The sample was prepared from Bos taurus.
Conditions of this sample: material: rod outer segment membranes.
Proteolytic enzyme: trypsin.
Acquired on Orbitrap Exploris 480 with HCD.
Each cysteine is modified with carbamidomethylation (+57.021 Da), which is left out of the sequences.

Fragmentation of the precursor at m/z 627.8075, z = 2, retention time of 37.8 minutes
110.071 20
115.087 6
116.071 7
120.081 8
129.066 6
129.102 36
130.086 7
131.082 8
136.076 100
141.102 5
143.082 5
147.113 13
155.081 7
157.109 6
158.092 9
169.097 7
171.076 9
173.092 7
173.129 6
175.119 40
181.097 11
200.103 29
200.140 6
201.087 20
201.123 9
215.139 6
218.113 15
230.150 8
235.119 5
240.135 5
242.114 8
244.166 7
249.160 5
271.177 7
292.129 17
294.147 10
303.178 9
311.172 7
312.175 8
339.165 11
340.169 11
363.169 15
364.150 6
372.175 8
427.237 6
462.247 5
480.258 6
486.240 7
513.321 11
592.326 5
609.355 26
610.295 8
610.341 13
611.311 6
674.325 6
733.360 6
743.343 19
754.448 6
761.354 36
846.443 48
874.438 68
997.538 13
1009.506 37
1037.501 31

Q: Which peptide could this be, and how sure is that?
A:
1. RGSNATSSLYQA	firm

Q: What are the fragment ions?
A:
136.076: imm Y
200.103: y2-18
201.087: y2-17
218.113: y2
294.147: b6^2
363.169: y3-18
364.150: y3-17
372.175: b8-18^2
486.240: b5
674.325: b7
733.360: a8
743.343: b8-18
761.354: b8
846.443: a9
874.438: b9
1009.506: a10
1037.501: b10

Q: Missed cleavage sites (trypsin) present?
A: No cut occurred after R1, so the count is 1.